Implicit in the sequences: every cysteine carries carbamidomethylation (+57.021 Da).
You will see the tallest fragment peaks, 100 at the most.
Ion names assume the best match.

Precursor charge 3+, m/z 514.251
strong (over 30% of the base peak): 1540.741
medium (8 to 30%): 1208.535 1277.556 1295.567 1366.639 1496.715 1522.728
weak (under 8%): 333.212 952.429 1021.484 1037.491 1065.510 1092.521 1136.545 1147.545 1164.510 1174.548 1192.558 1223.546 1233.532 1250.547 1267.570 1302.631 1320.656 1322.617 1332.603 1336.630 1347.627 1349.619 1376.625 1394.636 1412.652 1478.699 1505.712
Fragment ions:
m/z 333.212: y3
m/z 1037.491: y9-H2O
m/z 1174.548: y10-H2O
m/z 1192.558: y10
m/z 1208.535: b10
m/z 1267.570: a11
m/z 1277.556: b11-H2O
m/z 1295.567: b11
m/z 1320.656: y11
m/z 1366.639: a12
m/z 1376.625: b12-H2O
m/z 1394.636: b12
m/z 1540.741: precursor
Peptide call: GYKHTLNQIDSVK with a calcium ion in place of two protons (+37.947 Da); the site is not settled, 40% / something else, 60%
Observed mass: 1539.731 Da

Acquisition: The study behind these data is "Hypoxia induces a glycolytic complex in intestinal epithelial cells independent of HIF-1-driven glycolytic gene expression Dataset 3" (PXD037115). Species of origin: Homo sapiens. Recorded for this sample: strain: Caco-2; material: cells. Enzyme: trypsin. MS used: Q Exactive. Where isotope peaks gave a fragment's charge, it was converted to its singly charged m/z.